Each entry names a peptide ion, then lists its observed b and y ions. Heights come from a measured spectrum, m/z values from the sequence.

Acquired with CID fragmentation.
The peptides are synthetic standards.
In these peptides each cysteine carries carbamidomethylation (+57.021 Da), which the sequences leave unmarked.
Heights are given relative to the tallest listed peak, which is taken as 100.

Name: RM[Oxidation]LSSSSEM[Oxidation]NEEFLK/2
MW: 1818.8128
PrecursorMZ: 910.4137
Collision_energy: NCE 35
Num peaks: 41
260.197 3 y2
304.144 5 b2
383.182 2 b7++
407.265 48 y3
417.228 9 b3
447.703 3 b8++
504.260 28 b4
521.221 3 b9++
528.239 5 y8++
536.308 53 y4
571.755 3 y9++
578.242 5 b10++
591.292 14 b5
615.271 11 y10++
642.763 41 b11++
658.787 3 y11++
665.350 17 y5
678.324 20 b6
702.303 5 y12++
707.285 55 b12++
758.845 12 y13++
765.356 20 b7
779.393 25 y6
780.819 38 b13++
832.363 19 y14++
837.361 100 b14++
894.399 69 b8
926.429 25 y7
1041.434 27 b9
1055.471 6 y8
1142.503 11 y9
1155.477 17 b10
1229.535 9 y10
1284.520 47 b11
1316.568 8 y11
1403.599 5 y12
1413.562 59 b12
1516.684 3 y13
1560.630 42 b13
1663.719 6 y14
1673.715 36 b14

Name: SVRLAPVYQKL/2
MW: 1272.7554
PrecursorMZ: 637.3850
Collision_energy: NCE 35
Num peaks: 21
260.197 14 y2
312.695 4 b6++
343.209 2 b3
362.229 1 b7++
388.255 3 y3
443.761 5 b8++
456.293 11 b4
507.790 4 b9++
527.330 52 b5
544.335 2 y9++
551.319 12 y4
571.838 20 b10++
593.869 3 y10++
624.383 3 b6
723.451 64 b7
747.440 20 y6
818.477 9 y7
886.515 52 b8
931.561 2 y8
1014.573 100 b9
1142.668 2 b10

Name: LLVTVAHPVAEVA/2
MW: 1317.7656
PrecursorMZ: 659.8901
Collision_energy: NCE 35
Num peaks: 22
227.175 2 b2
326.244 2 b3
389.203 1 y4
427.292 2 b4
446.748 1 y9++
501.311 2 b10++
526.360 6 b5
546.806 4 y11++
565.832 37 b11++
585.324 5 y6
597.397 5 b6
603.348 2 y12++
615.366 100 b12++
722.383 4 y7
734.456 3 b7
793.420 8 y8
892.489 2 y9
930.577 4 b9
993.536 4 y10
1001.614 5 b10
1092.605 3 y11
1130.657 31 b11

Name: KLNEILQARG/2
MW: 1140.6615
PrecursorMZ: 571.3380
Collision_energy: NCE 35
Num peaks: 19
232.140 3 y2
242.186 9 b2
303.178 12 y3
329.206 1 y6++
356.229 5 b3
431.236 31 y4
450.749 2 y8++
485.272 8 b4
507.291 3 y9++
533.822 30 b9++
544.320 80 y5
598.356 14 b5
657.404 51 y6
711.440 13 b6
786.447 29 y7
839.499 7 b7
900.490 100 y8
910.536 4 b8
1013.574 68 y9

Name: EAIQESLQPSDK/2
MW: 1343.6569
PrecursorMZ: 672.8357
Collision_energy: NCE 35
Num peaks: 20
262.140 2 y2
314.171 4 b3
442.230 4 b4
446.225 100 y4
516.254 7 y9++
571.272 9 b5
572.796 19 y10++
574.283 24 y5
608.314 19 y11++
658.304 15 b6
687.367 11 y6
771.388 19 b7
774.399 24 y7
899.447 52 b8
903.442 22 y8
996.500 2 b9
1031.500 15 y9
1083.532 11 b10
1198.559 6 b11
1215.622 4 y11

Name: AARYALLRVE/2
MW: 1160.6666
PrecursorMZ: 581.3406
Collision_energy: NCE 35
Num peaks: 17
247.129 4 y2
299.183 7 b3
380.229 2 b7++
403.230 6 y3
432.253 2 y7++
458.280 100 b8++
462.246 3 b4
507.814 18 b9++
510.303 7 y8++
516.314 42 y4
533.283 6 b5
545.822 6 y9++
629.398 15 y5
646.367 16 b6
700.435 21 y6
759.451 20 b7
863.499 45 y7